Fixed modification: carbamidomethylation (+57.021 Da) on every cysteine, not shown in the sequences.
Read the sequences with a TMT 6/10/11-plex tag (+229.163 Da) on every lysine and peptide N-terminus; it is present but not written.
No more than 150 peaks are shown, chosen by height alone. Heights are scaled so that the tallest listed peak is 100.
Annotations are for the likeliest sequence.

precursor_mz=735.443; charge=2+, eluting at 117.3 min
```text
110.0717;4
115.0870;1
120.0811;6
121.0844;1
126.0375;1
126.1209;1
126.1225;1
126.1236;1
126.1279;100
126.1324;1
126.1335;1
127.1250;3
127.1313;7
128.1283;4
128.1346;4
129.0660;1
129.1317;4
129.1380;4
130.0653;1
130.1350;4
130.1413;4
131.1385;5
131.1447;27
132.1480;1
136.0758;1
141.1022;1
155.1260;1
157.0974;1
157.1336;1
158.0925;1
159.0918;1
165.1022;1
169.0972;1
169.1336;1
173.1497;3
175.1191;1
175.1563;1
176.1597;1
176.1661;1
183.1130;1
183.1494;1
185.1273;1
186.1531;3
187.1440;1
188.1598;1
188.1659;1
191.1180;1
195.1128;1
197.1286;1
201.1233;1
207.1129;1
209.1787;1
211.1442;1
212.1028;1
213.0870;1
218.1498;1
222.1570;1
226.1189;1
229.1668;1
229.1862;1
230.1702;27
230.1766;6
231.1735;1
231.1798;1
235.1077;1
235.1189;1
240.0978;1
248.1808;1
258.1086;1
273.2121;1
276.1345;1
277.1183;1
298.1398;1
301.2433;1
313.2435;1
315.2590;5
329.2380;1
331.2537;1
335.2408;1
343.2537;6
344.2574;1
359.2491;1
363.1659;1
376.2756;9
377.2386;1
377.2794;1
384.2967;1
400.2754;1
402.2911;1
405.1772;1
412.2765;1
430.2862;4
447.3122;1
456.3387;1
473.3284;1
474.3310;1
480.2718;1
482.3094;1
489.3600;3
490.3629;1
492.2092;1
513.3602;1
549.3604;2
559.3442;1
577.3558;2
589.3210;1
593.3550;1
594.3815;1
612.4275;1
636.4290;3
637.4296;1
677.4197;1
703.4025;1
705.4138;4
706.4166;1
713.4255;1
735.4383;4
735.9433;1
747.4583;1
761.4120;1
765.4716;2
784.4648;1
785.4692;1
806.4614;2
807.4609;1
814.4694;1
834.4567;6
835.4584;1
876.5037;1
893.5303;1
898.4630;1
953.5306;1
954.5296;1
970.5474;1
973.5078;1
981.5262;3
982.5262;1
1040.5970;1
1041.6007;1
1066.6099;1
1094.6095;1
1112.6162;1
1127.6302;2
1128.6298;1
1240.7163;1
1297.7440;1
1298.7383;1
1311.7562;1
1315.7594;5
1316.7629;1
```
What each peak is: 120.0811 [imm. F], 121.0844 [imm. F isotope], 126.1209 [reporter ion], 126.1225 [reporter ion], 126.1236 [reporter ion], 126.1279 [reporter ion], 126.1324 [reporter ion], 126.1335 [reporter ion], 127.1250 [reporter ion], 127.1313 [reporter ion], 128.1283 [reporter ion], 128.1346 [reporter ion], 129.1317 [reporter ion], 129.1380 [reporter ion], 130.1350 [reporter ion], 130.1413 [reporter ion], 131.1385 [reporter ion], 131.1447 [reporter ion], 132.1480 [reporter ion isotope], 207.1129 [int. SF-CO], 230.1702 [cleaved tag], 231.1735 [cleaved tag isotope], 235.1077 [int. SF], 240.0978 [int. QE-H2O], 258.1086 [int. QE], 276.1345 [int. FQ], 277.1183 [int. EF], 315.2590 [a1+], 343.2537 [b1+], 344.2574 [b1+ isotope], 359.2491 [y1-NH3+], 363.1659 [int. SFQ], 376.2756 [y1+], 377.2794 [y1+ isotope], 402.2911 [a2+], 405.1772 [int. FQE], 412.2765 [b2-H2O+], 430.2862 [b2+], 489.3600 [y2+], 490.3629 [y2+ isotope], 492.2092 [int. SFQE], 549.3604 [a3+], 559.3442 [b3-H2O+], 577.3558 [b3+], 636.4290 [y3+], 637.4296 [y3+ isotope], 677.4197 [a4+], 705.4138 [b4+], 706.4166 [b4+ isotope], 735.4383 [parent++], 735.9433 [parent++ isotope], 747.4583 [y4-H2O+], 765.4716 [y4+], 806.4614 [a5+], 807.4609 [a5+ isotope], 834.4567 [b5+], 835.4584 [b5+ isotope], 876.5037 [y5-NH3+], 893.5303 [y5+], 953.5306 [a6+], 954.5296 [a6+ isotope], 981.5262 [b6+], 982.5262 [b6+ isotope], 1040.5970 [y6+], 1041.6007 [y6+ isotope], 1066.6099 [a7+], 1094.6095 [b7+], 1127.6302 [y7+], 1128.6298 [y7+ isotope]
Match: LSFQEFLK
Estimated confidence: 99%
PTMs: only the fixed ones
Bonds covered: 7 of 7
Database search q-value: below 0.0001
Order not fixed by the main ion series: none

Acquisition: Derived from Homo sapiens. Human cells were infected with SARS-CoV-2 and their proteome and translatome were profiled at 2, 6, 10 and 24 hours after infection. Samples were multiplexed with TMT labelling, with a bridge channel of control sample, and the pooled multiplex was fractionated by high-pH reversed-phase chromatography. Sample details: run type: fraction series; material: cells; fraction: 7. Digestion protease: trypsin. Setup: Q Exactive HF, HCD.